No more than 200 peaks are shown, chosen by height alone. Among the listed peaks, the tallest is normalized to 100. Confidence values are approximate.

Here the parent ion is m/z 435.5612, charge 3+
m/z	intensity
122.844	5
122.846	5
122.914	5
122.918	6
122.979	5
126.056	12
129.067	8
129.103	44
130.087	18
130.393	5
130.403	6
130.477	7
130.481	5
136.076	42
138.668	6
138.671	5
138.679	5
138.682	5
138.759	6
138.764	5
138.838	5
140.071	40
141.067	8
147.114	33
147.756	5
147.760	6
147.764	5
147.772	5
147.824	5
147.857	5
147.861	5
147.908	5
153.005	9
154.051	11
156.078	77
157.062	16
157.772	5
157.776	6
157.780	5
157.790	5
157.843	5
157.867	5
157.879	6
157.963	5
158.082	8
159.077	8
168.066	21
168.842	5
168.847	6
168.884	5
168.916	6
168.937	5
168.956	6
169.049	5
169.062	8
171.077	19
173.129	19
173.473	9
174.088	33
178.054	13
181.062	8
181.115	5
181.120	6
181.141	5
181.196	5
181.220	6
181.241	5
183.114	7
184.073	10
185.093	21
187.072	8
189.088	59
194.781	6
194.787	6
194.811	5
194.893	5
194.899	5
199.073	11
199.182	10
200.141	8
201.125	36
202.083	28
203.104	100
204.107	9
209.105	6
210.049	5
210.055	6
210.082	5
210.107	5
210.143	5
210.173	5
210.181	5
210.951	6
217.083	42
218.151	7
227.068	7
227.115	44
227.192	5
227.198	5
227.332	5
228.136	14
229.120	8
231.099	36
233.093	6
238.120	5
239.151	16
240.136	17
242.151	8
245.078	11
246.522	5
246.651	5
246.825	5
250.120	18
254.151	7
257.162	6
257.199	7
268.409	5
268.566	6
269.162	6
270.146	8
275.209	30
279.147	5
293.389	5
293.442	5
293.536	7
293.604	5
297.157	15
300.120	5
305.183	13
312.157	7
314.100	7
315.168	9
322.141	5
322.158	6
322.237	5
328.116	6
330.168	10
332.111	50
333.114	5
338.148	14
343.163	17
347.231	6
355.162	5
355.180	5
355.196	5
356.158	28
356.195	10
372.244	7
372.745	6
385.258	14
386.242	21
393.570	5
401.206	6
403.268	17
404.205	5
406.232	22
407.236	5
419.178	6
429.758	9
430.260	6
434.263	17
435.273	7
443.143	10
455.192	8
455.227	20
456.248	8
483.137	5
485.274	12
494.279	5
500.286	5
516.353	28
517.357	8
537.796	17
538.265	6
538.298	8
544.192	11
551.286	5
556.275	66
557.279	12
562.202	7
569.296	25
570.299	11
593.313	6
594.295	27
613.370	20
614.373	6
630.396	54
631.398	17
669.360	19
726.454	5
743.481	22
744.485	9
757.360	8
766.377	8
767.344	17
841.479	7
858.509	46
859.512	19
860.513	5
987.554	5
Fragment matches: y1 +K = 147.114; y2 +K = 275.209; y3 +Q = 403.268; y4 +L = 516.353; y5 +N = 630.396; y6 +I = 743.481; y6++ = 372.244; y7 +D = 858.509; y7++ = 429.758; y8 +E = 987.554; y8++ = 494.279; y9++ +S = 537.796; b2 +TE = 231.099; b5 +SED = 562.202; y1-H2O = 129.103; y1-NH3 = 130.087; y2-H2O = 257.199; y3-H2O = 385.258; y3-NH3 = 386.242; y5-NH3 = 613.370; y6-NH3 = 726.454; y7-NH3 = 841.479; y8-H2O++ = 485.274; y10-H2O++ = 593.313; b3-H2O = 300.120; b5-H2O = 544.192; a2 = 203.104; internal SED-H2O = 314.100; internal SED = 332.111; internal DIN = 343.163; internal NLQ = 356.195; internal DINL = 456.248; a2 iso1 = 204.107; internal SED iso1 = 333.114; y6++ iso1 = 372.745; y7++ iso1 = 430.260; y4 iso1 = 517.357; y9++ iso1 = 538.298; y5-NH3 iso1 = 614.373; y5 iso1 = 631.398; y6 iso1 = 744.485; y7 iso1 = 859.512; y7 iso2 = 860.513
Proposed peptide: TESEDINLQKK - 0.99
Precursor mass error: -0.1 ppm; Explained intensity: 32%; Backbone bonds with an ion: 9 of 10; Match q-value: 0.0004; Source protein: Uncharacterized protein (KsCSTR_33790, A0A6G7GT50); Residues: 555-565; Protein's organism: Kuenenia stuttgartiensis; Observed mass: 1303.662 Da; Order taken from the database: T1-E2

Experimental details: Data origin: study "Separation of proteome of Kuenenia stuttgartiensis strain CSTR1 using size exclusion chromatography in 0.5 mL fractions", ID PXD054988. The material is from Candidatus Kuenenia stuttgartensis. The digesting enzyme was trypsin. Fragmentation: HCD; instrument: Orbitrap Fusion.